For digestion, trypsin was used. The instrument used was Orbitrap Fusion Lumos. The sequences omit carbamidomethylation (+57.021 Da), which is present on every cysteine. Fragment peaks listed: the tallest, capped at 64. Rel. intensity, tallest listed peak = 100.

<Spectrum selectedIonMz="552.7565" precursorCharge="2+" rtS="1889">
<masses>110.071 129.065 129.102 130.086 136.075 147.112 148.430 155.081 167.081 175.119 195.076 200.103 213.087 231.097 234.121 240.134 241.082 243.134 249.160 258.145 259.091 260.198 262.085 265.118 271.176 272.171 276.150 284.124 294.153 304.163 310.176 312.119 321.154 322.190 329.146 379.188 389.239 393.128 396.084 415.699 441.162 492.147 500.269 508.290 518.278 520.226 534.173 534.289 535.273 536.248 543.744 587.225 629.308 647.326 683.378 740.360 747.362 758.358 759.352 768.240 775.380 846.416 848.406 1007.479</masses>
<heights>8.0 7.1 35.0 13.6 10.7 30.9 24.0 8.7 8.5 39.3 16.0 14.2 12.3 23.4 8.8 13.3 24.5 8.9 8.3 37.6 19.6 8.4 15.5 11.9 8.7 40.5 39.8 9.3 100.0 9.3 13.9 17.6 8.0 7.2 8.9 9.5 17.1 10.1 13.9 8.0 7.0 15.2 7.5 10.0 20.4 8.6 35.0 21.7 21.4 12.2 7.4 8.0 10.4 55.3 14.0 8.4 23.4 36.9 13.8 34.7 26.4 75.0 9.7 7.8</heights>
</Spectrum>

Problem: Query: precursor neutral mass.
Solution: Taking the proton mass 1.00728 off the m/z and then multiplying by 2 gives 1103.498 Da.

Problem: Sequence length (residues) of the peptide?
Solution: Residue count: 9.

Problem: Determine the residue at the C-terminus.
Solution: That is lysine (K).

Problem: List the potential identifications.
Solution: EEAQEEIEK
Conf.: confident, 99%
Next best: none in contention

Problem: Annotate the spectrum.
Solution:
y1+ 147.112
y3+ 389.239
y4+ 518.278
y5+ 647.326
y6+ 775.380
y7+ 846.416
b2+ 259.091
b5+ 587.225
y1-H2O+ 129.102
y1-NH3+ 130.086
y2-H2O+ 258.145
y4-H2O+ 500.269
y5-H2O+ 629.308
y6-NH3+ 758.358
y6-H2O++ 379.188
b2-H2O+ 241.082
b3-H2O+ 312.119
b4-NH3+ 441.162
a2+ 231.097
p-H2O++ 543.744
int(EAQ) 329.146